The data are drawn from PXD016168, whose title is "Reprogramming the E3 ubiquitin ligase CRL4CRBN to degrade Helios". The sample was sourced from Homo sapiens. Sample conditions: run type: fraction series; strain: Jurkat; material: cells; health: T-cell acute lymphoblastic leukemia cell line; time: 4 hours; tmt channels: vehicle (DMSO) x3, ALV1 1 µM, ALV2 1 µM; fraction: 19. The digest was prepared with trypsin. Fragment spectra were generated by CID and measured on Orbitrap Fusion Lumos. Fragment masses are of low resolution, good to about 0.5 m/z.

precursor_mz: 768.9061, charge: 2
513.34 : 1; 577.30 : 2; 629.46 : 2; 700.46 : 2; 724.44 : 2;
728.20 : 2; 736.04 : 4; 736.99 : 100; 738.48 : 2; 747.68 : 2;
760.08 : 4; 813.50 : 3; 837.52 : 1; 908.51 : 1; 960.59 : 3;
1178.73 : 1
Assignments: 577.30 (y5), 724.44 (y6), 700.46 (b5), 813.50 (b6), 960.59 (b7), 760.08 (prec-H2O²⁺)
Candidate: [+229.1629]-EAAQAIFPSM[+15.9949]AR (prob. 0.90)
PTMs: a TMT 6/10/11-plex tag on the N-terminus and oxidation on M10; Chemical formula: C64[13C]4H110N17[15N]O20S; Matched intensity: 12%; Backbone bonds with an ion: 3 of 11; Source protein: Vang-like protein 1 (VANGL1, Q8TAA9); Organism: Homo sapiens; Precursor neutral mass: 1535.798 Da